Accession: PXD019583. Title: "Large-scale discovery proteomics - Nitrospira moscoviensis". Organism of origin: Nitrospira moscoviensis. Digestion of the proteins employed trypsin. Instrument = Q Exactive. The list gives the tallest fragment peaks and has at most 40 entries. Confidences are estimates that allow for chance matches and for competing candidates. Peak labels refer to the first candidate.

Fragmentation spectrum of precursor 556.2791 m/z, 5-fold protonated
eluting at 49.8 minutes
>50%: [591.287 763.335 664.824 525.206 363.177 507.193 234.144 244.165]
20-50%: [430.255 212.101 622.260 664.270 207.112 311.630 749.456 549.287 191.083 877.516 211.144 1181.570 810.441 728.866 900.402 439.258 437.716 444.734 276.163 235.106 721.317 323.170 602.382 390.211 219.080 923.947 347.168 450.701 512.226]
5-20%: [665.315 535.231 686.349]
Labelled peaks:
- 244.165: y2
- 810.441: y8
- 923.947: y17++
- 686.349: y19+++
- 525.206: b6
- 622.260: b7
- 311.630: b7++
- 721.317: b8
- 507.193: b6-H2O
- 363.177: int(AGHP)
Top candidate: GSHAGDPVPLYDNLGSLHHSITAGHPK 0.60